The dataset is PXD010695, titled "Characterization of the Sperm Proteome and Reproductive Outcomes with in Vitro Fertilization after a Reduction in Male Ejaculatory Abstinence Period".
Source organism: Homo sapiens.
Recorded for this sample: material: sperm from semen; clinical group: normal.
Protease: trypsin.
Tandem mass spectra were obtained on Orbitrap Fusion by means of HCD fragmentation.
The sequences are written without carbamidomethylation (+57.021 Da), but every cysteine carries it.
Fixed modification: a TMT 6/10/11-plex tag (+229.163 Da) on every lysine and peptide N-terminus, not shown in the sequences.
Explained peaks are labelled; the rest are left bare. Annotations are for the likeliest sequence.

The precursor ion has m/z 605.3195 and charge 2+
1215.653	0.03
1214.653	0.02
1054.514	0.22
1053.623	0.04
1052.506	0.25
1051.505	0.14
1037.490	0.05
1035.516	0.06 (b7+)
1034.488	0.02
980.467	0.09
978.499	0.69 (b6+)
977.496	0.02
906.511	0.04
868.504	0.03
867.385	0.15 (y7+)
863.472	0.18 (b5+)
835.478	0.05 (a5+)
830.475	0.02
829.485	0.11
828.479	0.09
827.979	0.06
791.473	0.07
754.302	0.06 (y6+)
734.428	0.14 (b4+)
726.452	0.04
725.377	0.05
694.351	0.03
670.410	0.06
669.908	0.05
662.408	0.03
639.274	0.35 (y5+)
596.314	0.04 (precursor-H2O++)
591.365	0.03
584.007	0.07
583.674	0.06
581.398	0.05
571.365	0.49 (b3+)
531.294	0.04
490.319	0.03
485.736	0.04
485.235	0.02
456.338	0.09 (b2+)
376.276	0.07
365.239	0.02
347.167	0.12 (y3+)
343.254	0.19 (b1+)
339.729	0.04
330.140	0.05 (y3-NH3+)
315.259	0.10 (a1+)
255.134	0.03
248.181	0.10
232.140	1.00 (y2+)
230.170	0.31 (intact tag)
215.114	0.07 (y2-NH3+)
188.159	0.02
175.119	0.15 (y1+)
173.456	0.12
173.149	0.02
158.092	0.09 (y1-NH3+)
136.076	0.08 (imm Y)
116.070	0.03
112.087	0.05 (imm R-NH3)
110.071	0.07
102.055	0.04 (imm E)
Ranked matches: {"LLDYEDGR": 0.99}
Molecular formula: C50[13C]4H85N12[15N]O18; Theoretical neutral mass: 1208.6240 Da; Mass error: +0.4 ppm; Matched intensity: 65%; Backbone bonds with an ion: 7 of 7; Source protein: Testis-expressed basic protein 1 (TSBP1, Q5SRN2); Residues: 48-55; Protein's organism: Homo sapiens; Neutral mass: 1208.624 Da